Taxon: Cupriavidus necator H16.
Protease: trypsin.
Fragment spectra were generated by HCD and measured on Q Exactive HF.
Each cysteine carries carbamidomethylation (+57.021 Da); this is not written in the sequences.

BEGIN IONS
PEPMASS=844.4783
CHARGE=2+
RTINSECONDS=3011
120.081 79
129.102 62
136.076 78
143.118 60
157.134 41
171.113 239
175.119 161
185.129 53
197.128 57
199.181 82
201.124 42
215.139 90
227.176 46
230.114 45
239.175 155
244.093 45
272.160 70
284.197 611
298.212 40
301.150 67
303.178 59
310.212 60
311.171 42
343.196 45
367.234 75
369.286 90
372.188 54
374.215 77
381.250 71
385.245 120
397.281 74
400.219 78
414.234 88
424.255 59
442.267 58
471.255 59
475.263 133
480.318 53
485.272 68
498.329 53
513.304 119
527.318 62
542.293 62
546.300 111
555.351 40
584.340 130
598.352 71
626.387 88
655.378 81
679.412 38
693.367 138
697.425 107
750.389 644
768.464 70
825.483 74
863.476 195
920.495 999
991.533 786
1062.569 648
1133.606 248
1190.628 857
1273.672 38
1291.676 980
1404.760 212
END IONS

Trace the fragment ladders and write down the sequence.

Precursor at m/z 844.4783 and 2+, hence neutral mass 1686.942 Da.

From a start of water plus a proton (19.018), the y ions read from the C-terminal end:
y1 175.119: +156.101 = R
y2 303.178: +128.059 = Q
y3 374.215: +71.037 = A
y4 475.263: +101.048 = T
y5 546.300: +71.037 = A
y6 693.367: +147.067 = F
y7 750.389: +57.022 = G
y8 863.476: +113.087 = L/I
y9 920.495: +57.019 = G
y10 991.533: +71.038 = A
y11 1062.569: +71.036 = A
y12 1133.606: +71.037 = A
y13 1190.628: +57.022 = G
y14 1291.676: +101.048 = T
y15 1404.760: +113.084 = L/I
The gap from the last y ion to the whole peptide (MH+) is 283.19, which corresponds to an unassigned stretch

b series, N-terminal residue first, counted from a proton (1.007):
b2 171.113: +170.106 = possibly A + V, or G + L/I (order not shown)
b3 284.197: +113.084 = L/I
b4 397.281: +113.084 = L/I
b5 498.329: +101.048 = T
b6 555.351: +57.022 = G
b7 626.387: +71.036 = A
b8 697.425: +71.038 = A
b9 768.464: +71.039 = A
b10 825.483: +57.019 = G

Together the steps give <170.106>LLTGAAAGLGFATAQR, with each open stretch written as its mass. L stands for leucine or isoleucine, which have the same mass.

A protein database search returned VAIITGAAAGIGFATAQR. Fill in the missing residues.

170.106 = VA (calculated 170.106)
Its calculated mass is 1686.942 Da, and the precursor gives 1686.942.

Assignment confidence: very strong
Matched peaks: 120.081 (F immonium), 143.118 (a2), 157.134 (int AI-CO), 171.113 (b2), 175.119 (y1), 185.129 (int AI), 197.128 (int IT-H2O), 199.181 (int II-CO), 215.139 (int IT), 227.176 (int II), 230.114 (int TGA), 272.160 (int ITG), 284.197 (b3), 298.212 (int AII), 301.150 (int TAQ), 303.178 (y2), 343.196 (int ITGA), 369.286 (a4), 372.188 (int ATAQ), 374.215 (y3), 385.245 (int IITG), 397.281 (b4), 475.263 (y4), 480.318 (b5-H2O), 498.329 (b5), 546.300 (y5), 555.351 (b6), 626.387 (b7), 679.412 (b8-H2O), 693.367 (y6), 697.425 (b8), 750.389 (y7), 768.464 (b9), 825.483 (b10), 863.476 (y8), 920.495 (y9), 991.533 (y10), 1062.569 (y11), 1133.606 (y12), 1190.628 (y13), 1273.672 (y14-H2O), 1291.676 (y14), 1404.760 (y15)